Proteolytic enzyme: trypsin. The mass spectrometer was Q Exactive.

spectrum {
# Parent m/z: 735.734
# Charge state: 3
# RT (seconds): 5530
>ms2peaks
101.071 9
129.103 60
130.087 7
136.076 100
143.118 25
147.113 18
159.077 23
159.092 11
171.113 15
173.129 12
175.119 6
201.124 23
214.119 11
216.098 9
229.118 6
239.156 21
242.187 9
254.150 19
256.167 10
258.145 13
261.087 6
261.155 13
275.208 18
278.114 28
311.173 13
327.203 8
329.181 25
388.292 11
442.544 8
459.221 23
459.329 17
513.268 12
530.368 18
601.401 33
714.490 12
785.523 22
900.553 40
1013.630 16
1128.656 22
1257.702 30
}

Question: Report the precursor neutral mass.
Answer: 2204.180 Da, the result of (m/z minus 1.00728) times 3.

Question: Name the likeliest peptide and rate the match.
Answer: ASLGIYNTQEDIDALAAALKK
Match confidence: 99%
Next best: none found

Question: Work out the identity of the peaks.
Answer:
mz,ion
147.113,y1+
275.208,y2+
388.292,y3+
459.329,y4+
530.368,y5+
601.401,y6+
714.490,y7+
785.523,y8+
900.553,y9+
1013.630,y10+
1128.656,y11+
1257.702,y12+
159.077,b2+
329.181,b4+
129.103,y1-H2O+
130.087,y1-NH3+
254.150,b3-H2O+
311.173,b4-H2O+
143.118,int(LG-CO)
171.113,int(LG)
173.129,int(SL-CO)
201.124,int(SL)
214.119,int(AAA)
216.098,int(NT)
229.118,int(DI)
242.187,int(LK)
256.167,int(ALA)
258.145,int(SLG)
278.114,int(YN)
327.203,int(ALAA)
101.071,immonium Q
136.076,immonium Y